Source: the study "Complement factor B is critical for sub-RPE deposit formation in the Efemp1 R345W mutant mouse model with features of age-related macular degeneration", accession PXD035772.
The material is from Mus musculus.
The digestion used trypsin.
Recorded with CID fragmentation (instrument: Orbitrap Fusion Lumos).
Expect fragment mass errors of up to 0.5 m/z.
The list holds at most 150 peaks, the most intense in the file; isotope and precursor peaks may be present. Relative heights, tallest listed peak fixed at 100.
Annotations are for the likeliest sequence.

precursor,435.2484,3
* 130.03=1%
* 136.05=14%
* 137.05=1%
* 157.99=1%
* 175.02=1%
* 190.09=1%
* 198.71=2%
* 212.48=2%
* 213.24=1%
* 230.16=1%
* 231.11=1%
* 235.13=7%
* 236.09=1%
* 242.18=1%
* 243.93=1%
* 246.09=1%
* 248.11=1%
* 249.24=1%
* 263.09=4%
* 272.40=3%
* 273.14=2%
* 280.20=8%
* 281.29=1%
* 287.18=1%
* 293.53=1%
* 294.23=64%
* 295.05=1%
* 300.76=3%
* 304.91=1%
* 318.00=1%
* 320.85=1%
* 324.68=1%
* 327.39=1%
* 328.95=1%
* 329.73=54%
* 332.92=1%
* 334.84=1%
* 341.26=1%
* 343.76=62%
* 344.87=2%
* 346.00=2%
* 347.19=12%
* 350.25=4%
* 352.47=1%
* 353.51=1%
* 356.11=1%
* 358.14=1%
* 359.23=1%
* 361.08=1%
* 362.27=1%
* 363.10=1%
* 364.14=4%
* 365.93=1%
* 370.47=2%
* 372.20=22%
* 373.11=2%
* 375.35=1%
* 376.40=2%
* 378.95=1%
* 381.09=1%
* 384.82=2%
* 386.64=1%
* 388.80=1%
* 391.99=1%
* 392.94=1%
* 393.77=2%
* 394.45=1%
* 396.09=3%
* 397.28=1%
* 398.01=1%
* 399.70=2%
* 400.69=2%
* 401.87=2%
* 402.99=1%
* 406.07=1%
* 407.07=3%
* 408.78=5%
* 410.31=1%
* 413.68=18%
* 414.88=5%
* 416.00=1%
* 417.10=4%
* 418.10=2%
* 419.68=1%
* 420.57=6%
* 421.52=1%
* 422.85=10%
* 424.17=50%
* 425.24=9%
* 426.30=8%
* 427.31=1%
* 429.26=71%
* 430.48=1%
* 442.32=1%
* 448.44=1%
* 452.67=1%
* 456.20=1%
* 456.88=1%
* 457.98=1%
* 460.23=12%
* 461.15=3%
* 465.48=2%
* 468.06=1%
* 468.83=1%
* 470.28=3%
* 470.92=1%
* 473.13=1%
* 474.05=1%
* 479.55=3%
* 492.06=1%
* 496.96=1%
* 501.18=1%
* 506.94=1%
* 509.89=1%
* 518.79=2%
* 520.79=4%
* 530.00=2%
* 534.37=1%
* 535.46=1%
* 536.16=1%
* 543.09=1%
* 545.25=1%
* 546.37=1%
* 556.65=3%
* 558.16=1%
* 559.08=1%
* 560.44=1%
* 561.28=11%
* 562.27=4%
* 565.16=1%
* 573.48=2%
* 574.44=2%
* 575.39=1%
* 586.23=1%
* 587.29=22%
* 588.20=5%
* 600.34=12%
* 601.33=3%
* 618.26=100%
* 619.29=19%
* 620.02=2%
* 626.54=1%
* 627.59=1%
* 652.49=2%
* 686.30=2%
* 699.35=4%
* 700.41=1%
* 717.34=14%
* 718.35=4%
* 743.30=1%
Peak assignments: 347.19 is y3; 460.23 is y4; 561.28 is y5; 618.26 is y6; 717.34 is y7; 424.17 is b2; 587.29 is b3; 294.23 is b3^2; 343.76 is b4^2; 372.20 is b5^2; 422.85 is b6^2; 600.34 is y6-H2O; 699.35 is y7-H2O; 413.68 is b6-H2O^2; 520.79 is b8-H2O^2; 429.26 is precursor-H2O^3; 136.05 is imm. Y; 425.24 is b2 isotope; 461.15 is y4 isotope; 562.27 is y5 isotope; 588.20 is b3 isotope; 619.29 is y6 isotope; 700.41 is y7-H2O isotope; 718.35 is y7 isotope
Sequences that fit:
- [TMT6plex]-GHYVGTLTAR, probability 99%
Monoisotopic mass: 1302.7247 Da
Precursor error: -1.0 ppm
Share of listed intensity explained: 69%
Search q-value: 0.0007
Protein match: Nebulin (Neb, A0A571BF58)
Precursor neutral mass: 1302.723 Da